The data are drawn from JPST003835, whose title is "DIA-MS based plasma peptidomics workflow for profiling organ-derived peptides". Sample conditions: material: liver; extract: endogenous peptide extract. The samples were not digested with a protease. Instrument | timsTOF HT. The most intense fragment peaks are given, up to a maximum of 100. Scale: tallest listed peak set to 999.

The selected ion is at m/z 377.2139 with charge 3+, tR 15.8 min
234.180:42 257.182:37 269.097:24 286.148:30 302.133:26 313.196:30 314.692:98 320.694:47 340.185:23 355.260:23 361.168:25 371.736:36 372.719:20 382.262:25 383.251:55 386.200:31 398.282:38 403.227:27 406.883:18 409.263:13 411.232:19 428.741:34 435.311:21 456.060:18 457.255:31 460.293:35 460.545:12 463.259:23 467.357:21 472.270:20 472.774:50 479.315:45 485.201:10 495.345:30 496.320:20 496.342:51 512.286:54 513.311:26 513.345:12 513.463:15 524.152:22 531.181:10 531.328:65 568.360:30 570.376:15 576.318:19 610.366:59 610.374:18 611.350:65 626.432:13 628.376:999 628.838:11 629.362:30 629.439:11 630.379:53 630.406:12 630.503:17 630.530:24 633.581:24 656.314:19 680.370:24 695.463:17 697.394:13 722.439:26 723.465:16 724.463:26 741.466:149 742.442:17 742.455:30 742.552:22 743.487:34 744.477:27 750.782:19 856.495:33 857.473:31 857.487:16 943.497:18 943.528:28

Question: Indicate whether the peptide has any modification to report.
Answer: No modifications to list.

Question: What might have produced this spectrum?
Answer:
  SVSDLPKRLD: 0.99

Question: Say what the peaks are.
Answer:
y3	403.23
y4	531.33
y5	628.38
y5++	314.69
y6	741.47
y7	856.50
y7++	428.74
y8	943.53
y8++	472.27
y3-NH3	386.20
y4-H2O	513.31
y5-H2O	610.37
y5-NH3	611.35
y6-H2O	723.47
y8-H2O++	463.26
int(LPKR)	495.35

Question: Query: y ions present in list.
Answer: y3, y4, y5, y6, y7 and y8.

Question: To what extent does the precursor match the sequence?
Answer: The expected m/z is 377.2119, making the error +5.3 ppm.